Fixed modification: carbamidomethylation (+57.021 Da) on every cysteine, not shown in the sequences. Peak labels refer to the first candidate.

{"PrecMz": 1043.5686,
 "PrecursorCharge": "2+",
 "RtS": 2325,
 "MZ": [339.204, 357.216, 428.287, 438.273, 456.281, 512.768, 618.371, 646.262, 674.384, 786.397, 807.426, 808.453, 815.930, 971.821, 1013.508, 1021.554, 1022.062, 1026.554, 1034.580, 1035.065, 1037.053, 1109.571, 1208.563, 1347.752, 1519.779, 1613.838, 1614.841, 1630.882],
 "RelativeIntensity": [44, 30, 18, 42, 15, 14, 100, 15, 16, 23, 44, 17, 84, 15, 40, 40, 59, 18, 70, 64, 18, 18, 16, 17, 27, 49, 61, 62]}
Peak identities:
mz,ion
339.204,b4-H2O
357.216,b4
428.287,a5
438.273,b5-H2O
456.281,b5
618.371,y5
674.384,y12^2
807.426,y15-NH3^2
815.930,y15^2
1026.554,b11
1034.580,parent-H2O^2
1035.065,parent-NH3^2
1109.571,b12-H2O
1347.752,y12
1613.838,y15-NH3
1614.841,y15-NH3+i
1630.882,y15
Match: ALATVPGEVMGTLLDVTSRR
Probability: 0.60
Measured neutral mass: 2085.123 Da

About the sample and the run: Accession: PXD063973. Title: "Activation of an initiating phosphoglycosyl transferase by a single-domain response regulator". Taxon: Myxococcus xanthus DK 1622. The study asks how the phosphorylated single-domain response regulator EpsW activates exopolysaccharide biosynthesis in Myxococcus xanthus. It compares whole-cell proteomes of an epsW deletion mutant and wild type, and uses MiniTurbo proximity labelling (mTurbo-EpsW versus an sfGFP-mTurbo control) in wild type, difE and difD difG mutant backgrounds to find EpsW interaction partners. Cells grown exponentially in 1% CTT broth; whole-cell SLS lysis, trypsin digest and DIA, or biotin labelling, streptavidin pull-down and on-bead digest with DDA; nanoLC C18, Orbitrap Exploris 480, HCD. For digestion, trypsin was used. Instrument: Orbitrap Exploris 480 (fragmentation by HCD).